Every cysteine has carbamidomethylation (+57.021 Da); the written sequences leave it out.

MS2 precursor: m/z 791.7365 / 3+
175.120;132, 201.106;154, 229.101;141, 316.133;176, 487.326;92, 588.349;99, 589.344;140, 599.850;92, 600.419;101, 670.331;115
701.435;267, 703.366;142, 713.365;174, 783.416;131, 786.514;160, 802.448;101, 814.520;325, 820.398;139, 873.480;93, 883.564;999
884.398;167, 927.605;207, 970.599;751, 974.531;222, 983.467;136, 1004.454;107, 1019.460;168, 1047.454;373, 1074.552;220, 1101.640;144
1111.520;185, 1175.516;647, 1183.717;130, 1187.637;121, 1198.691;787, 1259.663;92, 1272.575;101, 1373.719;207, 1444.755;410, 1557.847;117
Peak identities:
487.33 y4+
786.51 y7+
883.56 y8+
970.60 y9+
1101.64 y10+
1198.69 y11+
599.85 y11++
884.40 b8+
1047.45 b9+
1175.52 b10+
1272.58 b11+
820.40 b8-CH4SO+
983.47 b9-CH4SO+
1111.52 b10-CH4SO+
1019.46 a9+
201.11 int(PM-CO)
229.10 int(PM)
316.13 int(PMS)
Possible sequences: {"GNDM[+15.9949]ISHLYQPMSPSVLNLIK": 0.90}
Modifications: oxidation on M4
Formula: C104H169N27O32S2
Share of listed intensity explained: 60%
Measured neutral mass: 2372.188 Da
Order not fixed by the main ion series: G1-L8, S15-L17, N18-K21

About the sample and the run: The sample was taken from Enterobacter cloacae. Conditions of this sample: strain: ATCC 23355; material: cell lysate; extract: streptavidin enrichment of click-labelled proteins. Digest: trypsin. Note that the instrument was Q Exactive Plus. Peaks come from MaxQuant's processed lists, in which most multiply charged fragments are given as 1+.